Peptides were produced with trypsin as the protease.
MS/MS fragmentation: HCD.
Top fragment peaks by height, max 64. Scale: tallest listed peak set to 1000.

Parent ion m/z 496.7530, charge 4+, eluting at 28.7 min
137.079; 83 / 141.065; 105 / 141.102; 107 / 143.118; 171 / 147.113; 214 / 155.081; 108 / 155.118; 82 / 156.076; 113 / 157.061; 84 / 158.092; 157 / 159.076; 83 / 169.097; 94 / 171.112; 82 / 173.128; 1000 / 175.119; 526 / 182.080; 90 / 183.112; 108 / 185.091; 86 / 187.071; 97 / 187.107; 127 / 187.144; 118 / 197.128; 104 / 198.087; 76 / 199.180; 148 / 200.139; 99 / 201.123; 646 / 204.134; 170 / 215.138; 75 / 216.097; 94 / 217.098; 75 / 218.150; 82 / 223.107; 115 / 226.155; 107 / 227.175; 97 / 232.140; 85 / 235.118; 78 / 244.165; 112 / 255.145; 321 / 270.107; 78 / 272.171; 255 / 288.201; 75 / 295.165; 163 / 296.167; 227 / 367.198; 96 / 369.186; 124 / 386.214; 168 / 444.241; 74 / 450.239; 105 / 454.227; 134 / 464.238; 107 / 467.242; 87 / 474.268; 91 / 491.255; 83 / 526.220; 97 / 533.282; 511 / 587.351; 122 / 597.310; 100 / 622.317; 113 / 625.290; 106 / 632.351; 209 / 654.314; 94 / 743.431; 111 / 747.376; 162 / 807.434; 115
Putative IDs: {"KLHEDLAGSSQADVFNPR": "90%"}
Chemical formula: C85H134N26O29; Monoisotopic mass: 1982.9810 Da; Explained intensity: 29%; Cleavages seen: 7 of 17; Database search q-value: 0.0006; Peptide ends: one end was not made by the enzyme; Order not shown by the fragments: K1-A7, G8-A12
Ions assigned:
137.079; 83 = ? / 141.065; 105 = ? / 141.102; 107 = ? / 143.118; 171 = ? / 147.113; 214 = ? / 155.081; 108 = ? / 155.118; 82 = ? / 156.076; 113 = ? / 157.061; 84 = ? / 158.092; 157 = y1-NH3 / 159.076; 83 = ? / 169.097; 94 = ? / 171.112; 82 = ? / 173.128; 1000 = ? / 175.119; 526 = y1 / 182.080; 90 = ? / 183.112; 108 = ? / 185.091; 86 = ? / 187.071; 97 = ? / 187.107; 127 = ? / 187.144; 118 = ? / 197.128; 104 = ? / 198.087; 76 = internal AGS-H2O / 199.180; 148 = ? / 200.139; 99 = ? / 201.123; 646 = ? / 204.134; 170 = ? / 215.138; 75 = ? / 216.097; 94 = internal AGS / 217.098; 75 = ? / 218.150; 82 = ? / 223.107; 115 = ? / 226.155; 107 = ? / 227.175; 97 = ? / 232.140; 85 = ? / 235.118; 78 = ? / 244.165; 112 = ? / 255.145; 321 = y2-NH3 / 270.107; 78 = ? / 272.171; 255 = y2 / 288.201; 75 = ? / 295.165; 163 = ? / 296.167; 227 = ? / 367.198; 96 = ? / 369.186; 124 = y3-NH3 / 386.214; 168 = y3 / 444.241; 74 = ? / 450.239; 105 = ? / 454.227; 134 = ? / 464.238; 107 = ? / 467.242; 87 = b9-H2O++ / 474.268; 91 = ? / 491.255; 83 = ? / 526.220; 97 = ? / 533.282; 511 = y4 / 587.351; 122 = ? / 597.310; 100 = ? / 622.317; 113 = ? / 625.290; 106 = ? / 632.351; 209 = y5 / 654.314; 94 = ? / 743.431; 111 = ? / 747.376; 162 = y6 / 807.434; 115 = b7